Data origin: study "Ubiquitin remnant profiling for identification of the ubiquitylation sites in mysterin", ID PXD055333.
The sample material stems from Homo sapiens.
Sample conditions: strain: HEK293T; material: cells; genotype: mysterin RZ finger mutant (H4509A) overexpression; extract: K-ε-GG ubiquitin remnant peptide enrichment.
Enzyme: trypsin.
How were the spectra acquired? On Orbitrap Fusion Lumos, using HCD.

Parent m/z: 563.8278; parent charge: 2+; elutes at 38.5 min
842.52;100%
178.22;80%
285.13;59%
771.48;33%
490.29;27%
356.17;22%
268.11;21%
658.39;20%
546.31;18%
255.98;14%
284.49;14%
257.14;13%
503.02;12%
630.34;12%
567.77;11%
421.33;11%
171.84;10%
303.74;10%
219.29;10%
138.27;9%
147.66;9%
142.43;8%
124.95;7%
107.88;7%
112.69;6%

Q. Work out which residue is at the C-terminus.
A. Arginine (R)

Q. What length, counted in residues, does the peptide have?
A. It contains 8 residues.

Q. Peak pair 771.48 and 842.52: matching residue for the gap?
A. Delta = 71.04; match: alanine (A) (residue mass 71.04).

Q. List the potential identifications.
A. FHALIQK[GG]R
Estimated confidence: very high, 99%
Close rivals: none close

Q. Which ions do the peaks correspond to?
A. 257.14 is a2, 285.13 is b2, 356.17 is b3, 490.29 is y7++, 658.39 is y4, 771.48 is y5, 842.52 is y6

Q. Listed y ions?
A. y4, y5, y6 and y7.

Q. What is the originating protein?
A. Ubiquitin carboxyl-terminal hydrolase MINDY-3 (MINDY3, Q9H8M7), residues 149 to 156.

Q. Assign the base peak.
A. That's y6 at m/z 842.52, in other words the last 6 residues (ALIQKR), charge 1+.

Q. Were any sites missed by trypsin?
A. No site was missed.